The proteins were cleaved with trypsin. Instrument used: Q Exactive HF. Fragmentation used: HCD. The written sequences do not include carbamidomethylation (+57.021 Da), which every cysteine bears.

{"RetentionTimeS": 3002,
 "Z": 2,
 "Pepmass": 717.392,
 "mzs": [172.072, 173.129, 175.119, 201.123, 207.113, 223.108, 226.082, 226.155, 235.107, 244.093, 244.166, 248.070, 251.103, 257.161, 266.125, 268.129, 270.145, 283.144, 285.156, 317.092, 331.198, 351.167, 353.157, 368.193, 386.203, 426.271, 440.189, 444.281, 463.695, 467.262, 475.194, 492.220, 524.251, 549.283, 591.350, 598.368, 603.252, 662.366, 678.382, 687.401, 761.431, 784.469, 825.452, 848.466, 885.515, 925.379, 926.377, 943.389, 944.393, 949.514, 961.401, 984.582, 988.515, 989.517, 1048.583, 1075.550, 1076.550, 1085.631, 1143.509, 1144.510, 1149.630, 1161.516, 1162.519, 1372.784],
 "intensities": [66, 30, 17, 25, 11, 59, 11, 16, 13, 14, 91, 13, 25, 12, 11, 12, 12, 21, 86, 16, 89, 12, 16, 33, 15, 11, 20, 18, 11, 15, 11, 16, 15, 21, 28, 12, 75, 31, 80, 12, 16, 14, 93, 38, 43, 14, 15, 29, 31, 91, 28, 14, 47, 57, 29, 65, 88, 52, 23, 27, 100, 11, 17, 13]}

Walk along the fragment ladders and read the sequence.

The precursor ion at m/z 717.392 carries charge 2+, so its neutral mass is 1432.769 Da.

In the y series, reading runs from the C-terminus and begins at water plus a proton (19.018):
y1 175.119: +156.101 = R
y? 549.283: +374.164 = an open gap
y? 662.366: +113.083 = L/I
y? 761.431: +99.065 = V
y? 848.466: +87.035 = S
y? 949.514: +101.048 = T
y? 1048.583: +99.069 = V
y? 1149.630: +101.047 = T
Step from the last y ion to MH+: 284.15 = possibly F + H, or Q + R

b ions read from the N-terminal end; the starting point is a proton (1.007):
b2 172.072: +171.065 = possibly G + N
b3 285.156: +113.084 = L/I
b4 386.203: +101.047 = T

These singly charged ions give only part of the sequence: [gap 171.065]LTVTSVL[gap 374.164]R. Each L may be isoleucine.

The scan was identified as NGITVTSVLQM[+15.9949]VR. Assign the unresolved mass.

- NG: calculated 171.064, observed 171.065
- QM[+15.9949]V: calculated 374.162, observed 374.164
Whole peptide: calculated 1432.771 Da, measured 1432.769.

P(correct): 0.99
Labelled peaks: 175.119 -> y1 | 549.283 -> y4 | 662.366 -> y5 | 761.431 -> y6 | 848.466 -> y7 | 949.514 -> y8 | 1048.583 -> y9 | 1149.630 -> y10 | 172.072 -> b2 | 285.156 -> b3 | 386.203 -> b4 | 598.368 -> y5-CH4SO | 784.469 -> y7-CH4SO | 885.515 -> y8-CH4SO | 984.582 -> y9-CH4SO | 1085.631 -> y10-CH4SO | 268.129 -> b3-NH3 | 368.193 -> b4-H2O | 467.262 -> b5-H2O | 257.161 -> a3
Further peaks fit a co-eluting peptide: YSSHQPSSSLSYFSFLSPK [z=3] - 244.166 -> y2 | 251.103 -> b2 | 331.198 -> y3 | 444.281 -> y4 | 475.194 -> b4 | 591.350 -> y5 | 603.252 -> b5 | 678.382 -> y6 | 825.452 -> y7 | 961.401 -> b9 | 988.515 -> y8 | 1075.550 -> y9 | 1161.516 -> b11